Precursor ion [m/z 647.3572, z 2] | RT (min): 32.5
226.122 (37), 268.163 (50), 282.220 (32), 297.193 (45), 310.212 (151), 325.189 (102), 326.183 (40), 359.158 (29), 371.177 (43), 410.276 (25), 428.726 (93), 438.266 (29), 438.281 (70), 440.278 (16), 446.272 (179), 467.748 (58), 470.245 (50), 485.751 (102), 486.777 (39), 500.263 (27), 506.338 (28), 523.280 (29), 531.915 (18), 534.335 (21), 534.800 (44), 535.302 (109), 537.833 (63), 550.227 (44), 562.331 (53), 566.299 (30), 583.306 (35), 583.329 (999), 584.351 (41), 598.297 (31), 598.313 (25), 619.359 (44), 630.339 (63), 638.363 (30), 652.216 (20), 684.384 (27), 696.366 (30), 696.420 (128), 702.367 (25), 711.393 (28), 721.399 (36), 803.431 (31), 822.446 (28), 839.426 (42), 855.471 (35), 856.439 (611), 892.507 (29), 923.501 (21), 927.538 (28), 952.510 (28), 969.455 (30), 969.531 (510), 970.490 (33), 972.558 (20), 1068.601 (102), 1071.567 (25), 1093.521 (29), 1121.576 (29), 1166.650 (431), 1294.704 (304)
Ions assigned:
* 226.122 = b3+
* 297.193 = a4+
* 310.212 = PVI internal
* 325.189 = b4+
* 410.276 = a5+
* 428.726 = y7++
* 438.266 = b5+
* 446.272 = y4+
* 470.245 = PVIC[Carbamidomethyl] internal
* 534.800 = y9++
* 566.299 = y5-NH3+
* 583.329 = y5+
* 598.297 = b6+
* 638.363 = precursor-H2O++
* 696.420 = y6+
* 711.393 = b7+
* 839.426 = y7-NH3+
* 856.439 = y7+
* 952.510 = y8-NH3+
* 969.531 = y8+
* 1068.601 = y9+
Peptide call: GAPVIC[Carbamidomethyl]IHGLTR
Confidence: 99%
PTMs: carbamidomethylation on C6 | Share of listed intensity explained: 59% | From protein: 2-hydroxy-6-oxo-6-phenylhexa-2,4-dienoate hydrolase (CCNA_03749, A0A0H3CDX7) | Neutral mass: 1292.700 Da

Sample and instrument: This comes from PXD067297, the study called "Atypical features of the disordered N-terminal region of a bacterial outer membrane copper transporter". Origin (species): Caulobacter vibrioides NA1000. Experimental condition: strain: NA1000; medium: PYE. Proteins were subjected to digestion with trypsin. Tandem mass spectra were obtained on timsTOF Pro.